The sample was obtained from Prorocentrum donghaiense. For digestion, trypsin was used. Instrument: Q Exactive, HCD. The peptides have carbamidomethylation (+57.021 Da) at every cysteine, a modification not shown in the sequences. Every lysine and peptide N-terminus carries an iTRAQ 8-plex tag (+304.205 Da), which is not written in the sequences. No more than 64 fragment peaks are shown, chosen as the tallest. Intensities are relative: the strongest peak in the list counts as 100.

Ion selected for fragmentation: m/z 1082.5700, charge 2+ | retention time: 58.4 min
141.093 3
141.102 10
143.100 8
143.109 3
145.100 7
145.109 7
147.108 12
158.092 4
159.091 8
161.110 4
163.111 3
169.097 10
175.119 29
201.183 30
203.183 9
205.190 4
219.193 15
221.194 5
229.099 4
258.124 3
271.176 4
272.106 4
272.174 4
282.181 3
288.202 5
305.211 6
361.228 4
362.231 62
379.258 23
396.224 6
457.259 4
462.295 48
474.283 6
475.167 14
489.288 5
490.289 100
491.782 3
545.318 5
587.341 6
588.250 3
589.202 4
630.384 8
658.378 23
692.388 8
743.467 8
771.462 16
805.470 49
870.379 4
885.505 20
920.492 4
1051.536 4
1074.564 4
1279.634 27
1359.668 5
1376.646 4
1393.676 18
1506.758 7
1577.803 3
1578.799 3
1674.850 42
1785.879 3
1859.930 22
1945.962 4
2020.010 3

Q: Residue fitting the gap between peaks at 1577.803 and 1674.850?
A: The distance between the peaks is 97.047, which fits the residue mass of proline (P), 97.053.

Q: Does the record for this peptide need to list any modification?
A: None to report.

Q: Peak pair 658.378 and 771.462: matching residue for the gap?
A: Between the peaks lies a gap of 113.084, matching leucine or isoleucine (L/I), for which the residue mass is 113.084.

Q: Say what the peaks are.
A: 141.102 PA-CO internal, 158.092 y1-NH3, 159.091 imm(W), 169.097 PA internal, 175.119 y1, 229.099 PM internal, 258.124 AW internal, 271.176 y2-NH3, 282.181 PAI internal, 288.202 y2, 305.211 cleaved tag, 362.231 b1, 396.224 PAIN internal, 457.259 y3-NH3, 462.295 a2, 474.283 y3, 475.167 PMMD internal, 490.289 b2, 545.318 y4, 587.341 b3, 588.250 PMMDI internal, 630.384 a4, 658.378 b4, 692.388 y5, 743.467 a5, 771.462 b5, 805.470 y6, 885.505 b6, 920.492 y7, 1051.536 y8, 1279.634 y10, 1359.668 b10, 1376.646 y11-NH3, 1393.676 y11, 1506.758 y12, 1577.803 y13, 1578.799 y13 iso1, 1674.850 y14, 1785.879 y15-NH3, 1859.930 b14-NH3

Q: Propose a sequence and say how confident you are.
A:
#1 GQPAINPMMDIFAWIR - very strong, 99%

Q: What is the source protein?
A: Isopropylmalate dehydrogenase-like domain-containing protein (PCOR1329_LOCUS38274, A0ABN9TE90, Prorocentrum cordatum), residues 258 to 273; it is shared, with other genes numbering 1.

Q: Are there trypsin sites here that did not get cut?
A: No, none.

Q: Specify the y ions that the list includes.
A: y1, y2, y3, y4, y5, y6, y7, y8, y10, y11, y12, y13 and y14.

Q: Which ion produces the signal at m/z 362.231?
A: The identity of the m/z 362.231 peak is b1: the first residue (G), charge 1+.